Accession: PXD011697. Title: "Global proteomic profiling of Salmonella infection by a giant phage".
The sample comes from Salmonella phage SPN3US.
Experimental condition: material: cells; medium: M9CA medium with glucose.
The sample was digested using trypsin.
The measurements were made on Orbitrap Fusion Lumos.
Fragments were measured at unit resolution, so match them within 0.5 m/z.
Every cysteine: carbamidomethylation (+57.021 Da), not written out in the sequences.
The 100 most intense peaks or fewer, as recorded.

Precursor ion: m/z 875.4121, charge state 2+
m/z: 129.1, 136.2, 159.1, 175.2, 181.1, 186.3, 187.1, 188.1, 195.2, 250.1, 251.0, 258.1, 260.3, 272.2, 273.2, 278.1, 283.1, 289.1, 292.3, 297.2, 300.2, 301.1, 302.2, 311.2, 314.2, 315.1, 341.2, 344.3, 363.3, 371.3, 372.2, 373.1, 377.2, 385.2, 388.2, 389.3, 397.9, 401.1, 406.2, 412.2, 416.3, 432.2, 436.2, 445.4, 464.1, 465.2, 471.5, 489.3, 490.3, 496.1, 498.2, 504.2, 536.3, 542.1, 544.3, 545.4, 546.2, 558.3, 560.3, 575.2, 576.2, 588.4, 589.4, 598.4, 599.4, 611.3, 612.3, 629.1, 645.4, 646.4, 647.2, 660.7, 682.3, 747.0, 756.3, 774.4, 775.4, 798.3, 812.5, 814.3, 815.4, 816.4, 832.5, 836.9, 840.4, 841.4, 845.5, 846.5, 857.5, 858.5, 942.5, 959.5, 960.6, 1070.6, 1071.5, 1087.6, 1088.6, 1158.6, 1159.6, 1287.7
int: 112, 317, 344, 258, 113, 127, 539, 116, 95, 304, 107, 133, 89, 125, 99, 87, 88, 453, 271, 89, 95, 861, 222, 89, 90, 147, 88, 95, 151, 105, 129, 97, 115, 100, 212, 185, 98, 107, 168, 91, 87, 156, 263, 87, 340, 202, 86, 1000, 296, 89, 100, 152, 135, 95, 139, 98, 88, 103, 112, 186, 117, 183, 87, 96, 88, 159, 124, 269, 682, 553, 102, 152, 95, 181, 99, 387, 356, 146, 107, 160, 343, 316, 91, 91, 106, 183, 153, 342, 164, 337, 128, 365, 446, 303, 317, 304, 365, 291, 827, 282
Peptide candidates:
* DANYQAQNAEGVTVNR, almost certain, 99%
Mods: none; Elemental formula: C71H112N24O28; Precursor mass error: +1.1 ppm; Cleavages seen: 14 of 15; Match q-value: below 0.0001; Observed mass: 1748.810 Da; Order not shown by the fragments: D1-A2
Peak identities: 175.2 -> y1 | 289.1 -> y2 | 388.2 -> y3 | 489.3 -> y4 | 588.4 -> y5 | 645.4 -> y6 | 774.4 -> y7 | 845.5 -> y8 | 959.5 -> y9 | 1087.6 -> y10 | 544.3 -> y10^2 | 1158.6 -> y11 | 187.1 -> b2 | 301.1 -> b3 | 464.1 -> b4 | 283.1 -> b3-H2O | 575.2 -> b5-NH3 | 159.1 -> a2 | 436.2 -> a4 | 136.2 -> immonium Y | 490.3 -> y4 isotope | 589.4 -> y5 isotope